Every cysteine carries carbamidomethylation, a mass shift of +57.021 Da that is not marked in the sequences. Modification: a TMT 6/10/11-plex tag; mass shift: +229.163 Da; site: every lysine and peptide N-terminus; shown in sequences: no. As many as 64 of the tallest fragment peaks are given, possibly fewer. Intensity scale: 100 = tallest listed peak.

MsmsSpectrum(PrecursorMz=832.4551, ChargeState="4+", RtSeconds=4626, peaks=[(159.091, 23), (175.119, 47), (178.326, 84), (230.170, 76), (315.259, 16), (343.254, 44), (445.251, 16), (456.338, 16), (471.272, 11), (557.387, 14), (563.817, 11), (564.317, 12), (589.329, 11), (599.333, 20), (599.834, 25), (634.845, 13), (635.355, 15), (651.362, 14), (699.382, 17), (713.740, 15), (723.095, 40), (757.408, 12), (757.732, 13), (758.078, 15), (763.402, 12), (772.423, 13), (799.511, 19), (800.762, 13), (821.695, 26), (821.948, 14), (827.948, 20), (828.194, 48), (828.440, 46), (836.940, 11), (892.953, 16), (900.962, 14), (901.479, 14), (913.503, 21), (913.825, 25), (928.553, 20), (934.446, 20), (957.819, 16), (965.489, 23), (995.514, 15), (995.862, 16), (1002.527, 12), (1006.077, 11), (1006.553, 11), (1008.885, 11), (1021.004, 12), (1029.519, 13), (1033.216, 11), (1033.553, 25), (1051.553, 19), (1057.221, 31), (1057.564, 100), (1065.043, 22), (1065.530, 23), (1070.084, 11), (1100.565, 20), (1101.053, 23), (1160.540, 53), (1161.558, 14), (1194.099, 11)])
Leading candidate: LITLEEEMTKYKPESEELTAER (prob. 0.99)
Chemical formula: C138[13C]12H247N30[15N]3O48S
Monoisotopic mass: 3325.7936 Da
Matched intensity: 39%
Bond coverage: 11 of 21
From protein: Protein disulfide-isomerase (P4HB, P07237)
Location: 317-338
Organism: Homo sapiens
Observed mass: 3325.791 Da
Residues whose order the peaks leave open: L4-E5, T9-K12, P13-E14, S15-E17, L18-E21
Assignments: {"175.12": "y1", "589.33": "y5", "934.45": "y8", "1160.54": "y10", "1070.08": "y14++", "757.41": "y15+++", "957.82": "y20+++", "995.51": "y21+++", "343.25": "b1", "456.34": "b2", "557.39": "b3", "799.51": "b5", "928.55": "b6", "723.10": "b12+++", "913.50": "b17+++", "315.26": "a1", "827.95": "p-H2O++++", "828.19": "p-NH3++++", "230.17": "tag ion", "828.44": "p-NH3++++ 13C"}

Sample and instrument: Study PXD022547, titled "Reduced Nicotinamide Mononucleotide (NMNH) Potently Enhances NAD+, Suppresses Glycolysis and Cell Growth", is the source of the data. The origin of the sample is Homo sapiens. Sample details: material: cultured cells. The protein sample was treated with trypsin for digestion. Setup: Orbitrap Fusion Lumos, HCD.